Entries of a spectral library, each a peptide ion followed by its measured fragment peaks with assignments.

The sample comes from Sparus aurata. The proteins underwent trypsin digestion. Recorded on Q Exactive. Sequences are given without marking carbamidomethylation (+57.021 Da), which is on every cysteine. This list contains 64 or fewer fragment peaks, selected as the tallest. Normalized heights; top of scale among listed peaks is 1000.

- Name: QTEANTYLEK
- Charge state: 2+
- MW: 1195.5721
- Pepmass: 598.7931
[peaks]
mz:84.0445; int:625; annotation:imm E-H2O
mz:84.0809; int:724; annotation:imm K-NH3
mz:86.0966; int:578; annotation:imm L/I
mz:101.0708; int:368; annotation:a1
mz:102.0548; int:893; annotation:imm E
mz:110.0710; int:644
mz:129.1016; int:711; annotation:y1-H2O
mz:130.0493; int:96
mz:130.0856; int:508; annotation:y1-NH3
mz:136.0750; int:1000; annotation:imm Y
mz:140.0698; int:464
mz:147.1120; int:889; annotation:y1
mz:155.0918; int:112
mz:167.0806; int:138
mz:168.0646; int:152
mz:175.1180; int:238
mz:184.1070; int:229
mz:185.0910; int:463
mz:186.0863; int:147
mz:195.0755; int:204
mz:201.0858; int:101
mz:202.1174; int:117; annotation:a2
mz:203.1014; int:797
mz:212.1017; int:273; annotation:b2-H2O
mz:213.0857; int:356; annotation:b2-NH3
mz:216.0965; int:118
mz:230.1122; int:149; annotation:b2
mz:231.0962; int:958
mz:240.1328; int:152
mz:249.1582; int:299
mz:258.1434; int:478; annotation:y2-H2O
mz:265.1166; int:111
mz:266.1233; int:104
mz:276.1539; int:439; annotation:y2
mz:277.1536; int:123
mz:304.1597; int:510
mz:324.1173; int:292
mz:341.1437; int:105; annotation:b3-H2O
mz:342.1275; int:268; annotation:b3-NH3
mz:380.1669; int:120
mz:389.2371; int:348; annotation:y3
mz:394.1581; int:224
mz:477.2283; int:114
mz:493.2482; int:106
mz:552.2999; int:228; annotation:y4
mz:580.7775; int:103
mz:589.7838; int:796; annotation:p-H2O(2+)
mz:604.2648; int:153
mz:609.2577; int:104
mz:610.2413; int:115
mz:627.2702; int:180; annotation:b6-H2O
mz:653.3465; int:273; annotation:y5
mz:691.2960; int:875
mz:703.3941; int:167
mz:709.3588; int:156
mz:750.3621; int:107; annotation:y6-NH3
mz:767.3878; int:348; annotation:y6
mz:790.3297; int:169; annotation:b7-H2O
mz:804.3797; int:464
mz:816.4796; int:165
mz:838.4250; int:414; annotation:y7
mz:903.4117; int:123; annotation:b8-H2O
mz:929.4345; int:100
mz:967.4466; int:802
END
Reliability: 0.99